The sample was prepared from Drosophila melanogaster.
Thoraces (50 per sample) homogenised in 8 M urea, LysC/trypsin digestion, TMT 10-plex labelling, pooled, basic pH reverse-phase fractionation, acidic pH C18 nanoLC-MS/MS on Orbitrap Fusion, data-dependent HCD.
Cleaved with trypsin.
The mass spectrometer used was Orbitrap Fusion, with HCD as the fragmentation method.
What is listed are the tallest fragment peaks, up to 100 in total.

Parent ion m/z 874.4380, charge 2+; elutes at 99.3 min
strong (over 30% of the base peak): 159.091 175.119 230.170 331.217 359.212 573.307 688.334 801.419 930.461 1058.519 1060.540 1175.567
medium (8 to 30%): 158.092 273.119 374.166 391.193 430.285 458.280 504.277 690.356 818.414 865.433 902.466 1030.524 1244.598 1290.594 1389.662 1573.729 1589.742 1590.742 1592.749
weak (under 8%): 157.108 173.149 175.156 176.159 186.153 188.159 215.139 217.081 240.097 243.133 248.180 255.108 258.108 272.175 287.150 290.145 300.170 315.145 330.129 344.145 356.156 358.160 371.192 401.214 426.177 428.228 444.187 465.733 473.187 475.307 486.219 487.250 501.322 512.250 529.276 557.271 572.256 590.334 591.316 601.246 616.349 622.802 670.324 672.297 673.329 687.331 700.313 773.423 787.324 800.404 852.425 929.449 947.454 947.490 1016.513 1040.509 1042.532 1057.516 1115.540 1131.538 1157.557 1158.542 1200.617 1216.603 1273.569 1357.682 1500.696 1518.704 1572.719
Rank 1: (tmt)-EVDDLEQWITDR [99%]
Elemental formula: C73[13C]4H119N18[15N]O27 | Mass error: -0.7 ppm | Backbone bonds with an ion: 11 of 11 | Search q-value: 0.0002 | Observed mass: 1746.861 Da
Identified fragments: 175.119 is y1; 290.145 is y2; 391.193 is y3; 504.277 is y4; 690.356 is y5; 818.414 is y6; 947.454 is y7; 1060.540 is y8; 1175.567 is y9; 1290.594 is y10; 1389.662 is y11; 359.212 is b1; 458.280 is b2; 573.307 is b3; 688.334 is b4; 801.419 is b5; 930.461 is b6; 1058.519 is b7; 1244.598 is b8; 1357.682 is b9; 157.108 is y1-H2O; 158.092 is y1-NH3; 273.119 is y2-NH3; 374.166 is y3-NH3; 487.250 is y4-NH3; 673.329 is y5-NH3; 800.404 is y6-H2O; 929.449 is y7-H2O; 1042.532 is y8-H2O; 1157.557 is y9-H2O; 1158.542 is y9-NH3; 1273.569 is y10-NH3; 670.324 is b4-H2O; 1040.509 is b7-H2O; 331.217 is a1; 430.285 is a2; 773.423 is a5; 902.466 is a6; 1030.524 is a7; 1216.603 is a8; 865.433 is precursor-H2O++; 215.139 is internal-IT; 217.081 is internal-TD; 240.097 is internal-EQ-H2O; 243.133 is internal-LE; 258.108 is internal-EQ; 272.175 is internal-WI-CO; 287.150 is internal-QW-CO; 300.170 is internal-WI; 315.145 is internal-QW; 330.129 is internal-VDD; 344.145 is internal-DDL; 358.160 is internal-DLE; 371.192 is internal-LEQ; 426.177 is internal-EQW-H2O; 428.228 is internal-QWI; 444.187 is internal-EQW; 473.187 is internal-DDLE; 486.219 is internal-DLEQ; 529.276 is internal-QWIT; 557.271 is internal-LEQW; 159.091 is immonium W; 230.170 is whole tag